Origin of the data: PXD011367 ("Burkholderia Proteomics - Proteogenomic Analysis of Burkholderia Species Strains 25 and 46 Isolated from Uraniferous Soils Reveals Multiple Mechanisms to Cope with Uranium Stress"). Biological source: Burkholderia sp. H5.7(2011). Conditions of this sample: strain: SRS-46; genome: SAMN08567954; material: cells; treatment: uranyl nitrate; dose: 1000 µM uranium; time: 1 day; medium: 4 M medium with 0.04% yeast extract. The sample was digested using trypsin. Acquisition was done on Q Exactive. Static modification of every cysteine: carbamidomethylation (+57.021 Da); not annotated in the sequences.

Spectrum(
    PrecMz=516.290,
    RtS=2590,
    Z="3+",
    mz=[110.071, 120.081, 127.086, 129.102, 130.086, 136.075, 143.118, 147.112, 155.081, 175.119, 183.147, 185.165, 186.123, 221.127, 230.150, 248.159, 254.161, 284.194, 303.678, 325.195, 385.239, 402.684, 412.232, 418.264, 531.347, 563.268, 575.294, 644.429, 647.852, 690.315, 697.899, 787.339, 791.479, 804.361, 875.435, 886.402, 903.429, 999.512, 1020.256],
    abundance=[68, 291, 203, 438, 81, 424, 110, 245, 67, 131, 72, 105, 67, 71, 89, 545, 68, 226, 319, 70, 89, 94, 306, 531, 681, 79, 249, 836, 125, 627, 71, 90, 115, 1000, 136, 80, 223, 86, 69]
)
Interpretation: RPASYDNVLLGITK (0.99)
Molecular formula: C69H115N19O21; Monoisotopic mass: 1545.8515 Da; Intensity explained: 77%; Bond coverage: 11 of 13; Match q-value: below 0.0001; Neutral mass: 1545.848 Da; Residues the ladder does not order: R1-P2, G11-I12
Labelled peaks:
129.102,y1-H2O
130.086,y1-NH3
136.075,immonium Y
147.112,y1
230.150,y2-H2O
248.159,y2
254.161,b2
284.194,internal-LLG
325.195,b3
402.684,b7++
412.232,b4
418.264,y4
531.347,y5
575.294,b5
644.429,y6
690.315,b6
787.339,b7-NH3
804.361,b7
875.435,a8
886.402,b8-NH3
903.429,b8